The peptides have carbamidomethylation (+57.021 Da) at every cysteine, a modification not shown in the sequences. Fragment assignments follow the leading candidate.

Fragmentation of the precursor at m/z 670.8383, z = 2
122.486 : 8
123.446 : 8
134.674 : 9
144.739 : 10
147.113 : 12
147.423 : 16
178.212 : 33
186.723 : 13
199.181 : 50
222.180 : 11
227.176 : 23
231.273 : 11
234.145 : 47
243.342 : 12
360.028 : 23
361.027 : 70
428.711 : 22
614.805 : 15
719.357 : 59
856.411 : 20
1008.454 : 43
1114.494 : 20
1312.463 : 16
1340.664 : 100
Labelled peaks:
147.113,y1
234.145,y2
719.357,y7
856.411,y8
428.711,y8^2+
1114.494,y10
227.176,b2
1008.454,b9
199.181,a2
1340.664,prec
Leading candidate: LLEEHGAEEVSK, probability 99%
Modifications: none
Molecular formula: C57H93N15O22
Mass error: +0.1 ppm
Explained intensity: 61%
Backbone bonds with an ion: 6 of 11
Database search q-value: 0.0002
Measured neutral mass: 1339.662 Da

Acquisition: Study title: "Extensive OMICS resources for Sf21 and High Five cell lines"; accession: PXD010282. Organisms in this study: Spodoptera frugiperda and Trichoplusia ni. Recorded for this sample: strain: High Five; material: cells; extract: tryptic peptides, high pH reversed-phase prefractionated; method: MaxQuant Andromeda peak list, HCD FTMS. Protease used: trypsin. These are deconvoluted peaks, so an ion of higher charge, the precursor included, can appear at its 1+ m/z.